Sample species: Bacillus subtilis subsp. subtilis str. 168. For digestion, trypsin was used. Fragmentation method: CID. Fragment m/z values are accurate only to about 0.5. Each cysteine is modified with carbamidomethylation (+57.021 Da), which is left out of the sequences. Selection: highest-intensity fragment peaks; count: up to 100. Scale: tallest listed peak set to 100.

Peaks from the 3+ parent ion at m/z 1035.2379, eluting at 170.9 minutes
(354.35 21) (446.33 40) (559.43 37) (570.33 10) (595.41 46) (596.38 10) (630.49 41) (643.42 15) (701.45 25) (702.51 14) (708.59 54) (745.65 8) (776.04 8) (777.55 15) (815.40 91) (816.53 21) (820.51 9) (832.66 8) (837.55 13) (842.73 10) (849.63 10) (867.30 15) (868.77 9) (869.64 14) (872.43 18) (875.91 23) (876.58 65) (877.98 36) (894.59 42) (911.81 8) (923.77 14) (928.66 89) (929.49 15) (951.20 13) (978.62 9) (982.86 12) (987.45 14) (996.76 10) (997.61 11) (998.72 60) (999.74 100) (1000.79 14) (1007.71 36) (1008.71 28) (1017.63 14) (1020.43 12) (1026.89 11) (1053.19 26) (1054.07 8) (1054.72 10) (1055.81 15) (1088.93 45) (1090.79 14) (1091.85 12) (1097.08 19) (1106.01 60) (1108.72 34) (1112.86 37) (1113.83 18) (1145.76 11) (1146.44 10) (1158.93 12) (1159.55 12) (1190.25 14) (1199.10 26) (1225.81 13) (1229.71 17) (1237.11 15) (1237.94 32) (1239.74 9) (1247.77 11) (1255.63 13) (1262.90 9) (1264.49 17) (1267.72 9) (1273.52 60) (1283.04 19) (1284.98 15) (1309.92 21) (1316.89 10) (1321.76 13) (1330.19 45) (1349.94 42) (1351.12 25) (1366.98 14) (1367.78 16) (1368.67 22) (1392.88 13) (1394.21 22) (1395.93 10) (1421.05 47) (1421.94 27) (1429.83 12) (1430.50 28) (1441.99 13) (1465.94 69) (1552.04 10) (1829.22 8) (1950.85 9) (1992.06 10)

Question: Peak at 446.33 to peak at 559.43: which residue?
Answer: A gap of 113.10 fits leucine or isoleucine (L/I), residue mass 113.08.

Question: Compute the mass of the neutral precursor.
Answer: That works out to 3102.692 Da: (m/z − 1.00728) × 3.

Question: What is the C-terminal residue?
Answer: R, that is, arginine.

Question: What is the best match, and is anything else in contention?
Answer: (pyro)-QIEQILSVITQIADQTNLLALNAAIEAAR, probability 0.99

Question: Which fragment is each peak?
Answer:
y4 446.33
y5 559.43
y6 630.49
y7 701.45
y8 815.40
y9 928.66
y10 999.74
y11 1112.86
y12 1225.81
y16(2+) 842.73
y17(2+) 877.98
y19(2+) 998.72
y21(2+) 1106.01
y23(2+) 1199.10
y24(2+) 1255.63
b3 354.35
b5 595.41
b6 708.59
b8 894.59
b9 1007.71
b10 1108.72
b12 1349.94
b15(2+) 832.66
b18 1992.06
b18(2+) 996.76
b19(2+) 1053.19
b20(2+) 1088.93
b23(2+) 1237.94
b24(2+) 1273.52
b25(2+) 1330.19
b27(2+) 1429.83
y22-H2O(2+) 1146.44
b7-H2O 777.55
b8-H2O 876.58
b10-H2O 1090.79
b24-H2O(2+) 1264.49
b27-H2O(2+) or b13 1421.05
b5 isotope 596.38
y7 isotope 702.51
y8 isotope 816.53
y9 isotope 929.49
y10 isotope 1000.79
b9 isotope 1008.71
b10-H2O isotope 1091.85
y11 isotope 1113.83
b12 isotope 1351.12